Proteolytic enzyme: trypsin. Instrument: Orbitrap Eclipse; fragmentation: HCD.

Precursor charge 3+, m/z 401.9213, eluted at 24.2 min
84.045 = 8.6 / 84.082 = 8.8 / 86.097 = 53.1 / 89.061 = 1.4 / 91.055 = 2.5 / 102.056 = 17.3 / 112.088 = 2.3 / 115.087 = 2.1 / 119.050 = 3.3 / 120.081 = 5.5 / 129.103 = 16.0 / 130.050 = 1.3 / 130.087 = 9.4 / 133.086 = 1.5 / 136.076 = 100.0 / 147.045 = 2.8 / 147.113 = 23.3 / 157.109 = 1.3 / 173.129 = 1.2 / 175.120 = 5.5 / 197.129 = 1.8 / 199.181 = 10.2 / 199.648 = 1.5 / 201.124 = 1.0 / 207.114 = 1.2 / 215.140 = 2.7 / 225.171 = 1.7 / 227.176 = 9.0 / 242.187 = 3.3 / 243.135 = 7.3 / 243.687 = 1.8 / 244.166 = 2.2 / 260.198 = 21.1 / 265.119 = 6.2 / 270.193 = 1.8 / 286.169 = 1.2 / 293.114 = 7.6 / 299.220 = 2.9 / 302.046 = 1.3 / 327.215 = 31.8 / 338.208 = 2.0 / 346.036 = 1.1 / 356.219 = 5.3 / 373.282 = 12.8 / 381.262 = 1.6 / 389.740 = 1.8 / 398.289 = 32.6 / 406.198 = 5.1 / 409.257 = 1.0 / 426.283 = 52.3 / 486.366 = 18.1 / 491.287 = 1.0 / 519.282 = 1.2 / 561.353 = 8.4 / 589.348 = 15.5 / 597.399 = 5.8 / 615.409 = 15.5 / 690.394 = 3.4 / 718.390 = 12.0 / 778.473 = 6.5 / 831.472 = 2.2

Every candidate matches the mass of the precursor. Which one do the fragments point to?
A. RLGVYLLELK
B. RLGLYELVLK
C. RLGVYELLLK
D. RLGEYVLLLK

It's C: RLGVYELLLK.

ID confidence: 99%
Fragment matches: 84.045 [immonium E-18], 84.082 [immonium K-17], 86.097 [immonium L/I], 102.056 [immonium E], 112.088 [immonium R-17], 129.103 [y1-18], 130.087 [y1-17], 136.076 [immonium Y], 147.113 [y1], 199.181 [internal-LL-28], 215.140 [internal-EL-28], 227.176 [internal-LL], 242.187 [y2-18], 243.135 [internal-EL], 243.687 [y4^2+], 260.198 [y2], 265.119 [internal-YE-28], 270.193 [b2], 286.169 [b5-18^2+], 293.114 [internal-YE], 299.220 [a3], 327.215 [b3], 338.208 [internal-ELL-18], 356.219 [internal-ELL], 373.282 [y3], 389.740 [y6^2+], 398.289 [a4], 406.198 [internal-YEL], 409.257 [b4-17], 426.283 [b4], 486.366 [y4], 519.282 [internal-YELL], 561.353 [a5], 589.348 [b5], 597.399 [y5-18], 615.409 [y5], 690.394 [a6], 718.390 [b6], 778.473 [y6], 831.472 [b7]